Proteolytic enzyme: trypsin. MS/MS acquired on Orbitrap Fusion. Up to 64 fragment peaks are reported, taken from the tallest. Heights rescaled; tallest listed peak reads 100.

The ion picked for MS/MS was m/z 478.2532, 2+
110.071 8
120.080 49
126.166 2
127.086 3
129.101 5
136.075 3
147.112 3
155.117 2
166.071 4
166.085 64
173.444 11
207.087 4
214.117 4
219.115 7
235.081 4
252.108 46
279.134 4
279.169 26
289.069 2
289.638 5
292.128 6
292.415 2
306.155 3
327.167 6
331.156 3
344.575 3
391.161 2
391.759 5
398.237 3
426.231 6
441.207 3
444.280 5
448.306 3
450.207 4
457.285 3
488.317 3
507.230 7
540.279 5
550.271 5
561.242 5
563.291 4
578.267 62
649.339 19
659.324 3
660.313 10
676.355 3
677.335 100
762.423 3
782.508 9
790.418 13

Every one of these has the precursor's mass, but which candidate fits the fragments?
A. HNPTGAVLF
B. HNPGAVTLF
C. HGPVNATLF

Answer: A
Matched b and y ions per candidate: 9 for A, 5 for B and 4 for C.

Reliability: 0.99
What each peak is:
mz,ion
677.335,b7
166.085,y1
578.267,b6
120.080,Imm-F
252.108,b2
279.169,y2
649.339,a7
790.418,b8
660.313,b7-NH3
110.071,Imm-H
507.230,b5
327.167,internal PTGA
426.231,internal PTGAV
289.638,b6^2
561.242,b6-NH3
550.271,a6
450.207,b4
235.081,b2-NH3
762.423,a8
659.324,b7-H2O